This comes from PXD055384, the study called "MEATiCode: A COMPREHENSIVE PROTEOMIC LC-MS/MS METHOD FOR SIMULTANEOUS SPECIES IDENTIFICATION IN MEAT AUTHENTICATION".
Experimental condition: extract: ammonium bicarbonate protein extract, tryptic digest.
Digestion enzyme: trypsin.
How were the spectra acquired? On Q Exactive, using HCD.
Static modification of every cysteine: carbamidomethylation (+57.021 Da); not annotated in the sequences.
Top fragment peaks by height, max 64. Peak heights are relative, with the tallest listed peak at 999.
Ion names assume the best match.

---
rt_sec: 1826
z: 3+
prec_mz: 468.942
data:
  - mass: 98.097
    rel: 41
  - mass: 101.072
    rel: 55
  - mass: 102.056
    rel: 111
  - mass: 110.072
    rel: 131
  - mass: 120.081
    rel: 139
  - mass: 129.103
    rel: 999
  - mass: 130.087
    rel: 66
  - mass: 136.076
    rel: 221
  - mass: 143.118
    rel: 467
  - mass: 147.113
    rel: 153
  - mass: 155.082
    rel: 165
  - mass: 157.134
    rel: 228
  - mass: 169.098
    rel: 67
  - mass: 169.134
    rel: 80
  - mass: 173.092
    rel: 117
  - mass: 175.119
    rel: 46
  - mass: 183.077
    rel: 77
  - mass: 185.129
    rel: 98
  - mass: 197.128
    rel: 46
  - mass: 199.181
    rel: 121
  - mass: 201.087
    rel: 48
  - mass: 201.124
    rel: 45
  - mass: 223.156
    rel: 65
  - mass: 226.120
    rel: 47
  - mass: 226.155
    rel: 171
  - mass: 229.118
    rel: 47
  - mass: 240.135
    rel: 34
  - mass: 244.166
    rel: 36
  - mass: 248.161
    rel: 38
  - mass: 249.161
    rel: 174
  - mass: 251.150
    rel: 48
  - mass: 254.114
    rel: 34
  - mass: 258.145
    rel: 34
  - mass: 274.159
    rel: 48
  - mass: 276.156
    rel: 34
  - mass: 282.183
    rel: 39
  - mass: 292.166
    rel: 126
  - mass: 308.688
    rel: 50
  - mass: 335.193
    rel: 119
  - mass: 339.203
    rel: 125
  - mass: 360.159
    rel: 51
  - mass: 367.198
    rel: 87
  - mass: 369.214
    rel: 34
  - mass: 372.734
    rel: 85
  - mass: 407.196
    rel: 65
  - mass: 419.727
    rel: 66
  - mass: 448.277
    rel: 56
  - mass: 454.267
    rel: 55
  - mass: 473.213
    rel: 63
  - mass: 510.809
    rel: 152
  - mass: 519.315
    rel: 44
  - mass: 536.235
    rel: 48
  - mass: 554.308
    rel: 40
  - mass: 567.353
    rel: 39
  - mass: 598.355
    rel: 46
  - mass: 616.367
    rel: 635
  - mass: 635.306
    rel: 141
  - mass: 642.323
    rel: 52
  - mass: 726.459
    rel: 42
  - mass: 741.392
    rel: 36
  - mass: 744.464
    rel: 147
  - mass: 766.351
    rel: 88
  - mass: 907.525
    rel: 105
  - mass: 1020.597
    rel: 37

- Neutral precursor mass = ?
  1403.804 Da, obtained as 3 × (m/z − 1.00728).

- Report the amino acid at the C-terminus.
  Lysine, K.

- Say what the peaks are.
  a1 = 102.056, y1-H2O = 129.103, y1-NH3 = 130.087, imm(Y) = 136.076, y1 = 147.113, a2 = 173.092, b2-H2O = 183.077, b2 = 201.087, y2 = 248.161, b3-H2O = 254.114, int(PAI) = 282.183, y6++ = 308.688, y3 = 335.193, b4-H2O = 367.198, int(PAIS) = 369.214, y7++ = 372.734, y4 = 448.277, y8++ = 454.267, y9++ = 510.809, y5 = 519.315, y10++ = 567.353, y6-H2O = 598.355, y6 = 616.367, y7-H2O = 726.459, y7 = 744.464, y8 = 907.525

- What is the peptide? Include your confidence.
  EAAILYKPAISTK
How sure: secure

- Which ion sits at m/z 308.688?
  What appears at m/z 308.688 is y6++, namely the last 6 residues (PAISTK), charge 2+.

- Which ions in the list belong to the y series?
  y1, y2, y3, y4, y5, y6, y7, y8, y9 and y10.